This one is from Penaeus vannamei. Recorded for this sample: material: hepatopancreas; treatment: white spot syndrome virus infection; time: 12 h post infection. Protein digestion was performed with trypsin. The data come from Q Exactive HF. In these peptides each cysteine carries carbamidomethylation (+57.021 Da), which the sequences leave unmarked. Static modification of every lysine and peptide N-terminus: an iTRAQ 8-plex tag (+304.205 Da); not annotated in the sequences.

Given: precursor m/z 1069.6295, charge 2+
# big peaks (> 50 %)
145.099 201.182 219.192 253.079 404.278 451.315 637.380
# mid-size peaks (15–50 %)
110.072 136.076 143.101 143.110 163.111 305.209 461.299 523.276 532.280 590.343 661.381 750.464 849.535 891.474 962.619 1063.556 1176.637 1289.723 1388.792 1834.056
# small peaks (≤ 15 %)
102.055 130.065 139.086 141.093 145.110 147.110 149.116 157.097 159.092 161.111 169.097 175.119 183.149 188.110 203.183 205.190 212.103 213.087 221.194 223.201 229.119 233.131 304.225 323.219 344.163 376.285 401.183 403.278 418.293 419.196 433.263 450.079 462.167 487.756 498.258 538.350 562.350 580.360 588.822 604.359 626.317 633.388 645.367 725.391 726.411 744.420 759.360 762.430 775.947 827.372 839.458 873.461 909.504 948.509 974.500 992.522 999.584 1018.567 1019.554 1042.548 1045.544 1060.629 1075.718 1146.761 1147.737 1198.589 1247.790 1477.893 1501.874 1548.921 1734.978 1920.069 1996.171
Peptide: VGEATETALIVLGEK
How sure: 99%
Elemental formula: C81[13C]14H164N22[15N]2O30; Calculated mass: 2137.2456 Da; Precursor mass error: -0.5 ppm; Share of listed intensity explained: 44%; Bond coverage: 14 of 14; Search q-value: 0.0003; Precursor neutral mass: 2137.244 Da; Order not fixed by the main ion series: none
Annotated peaks: 404.278 = b1; 451.315 = y1; 637.380 = y3; 1176.637 = b9; 590.343 = b3; 750.464 = y4; 1063.556 = b8; 1289.723 = b10; 849.535 = y5; 661.381 = b4; 891.474 = b6; 1388.792 = b11; 461.299 = b2; 962.619 = y6; 376.285 = a1; 992.522 = b7; 562.350 = a3; 580.360 = y2; 1734.978 = y14; 762.430 = b5; 1045.544 = b8-H2O; 1247.790 = y9; 1060.629 = p-H2O^2+; 1075.718 = y7; 974.500 = b7-H2O; 744.420 = b5-H2O; 1501.874 = b12; 1548.921 = y12; 873.461 = b6-H2O; 102.055 = E immonium; 538.350 = y7^2+; 1477.893 = y11; 633.388 = a4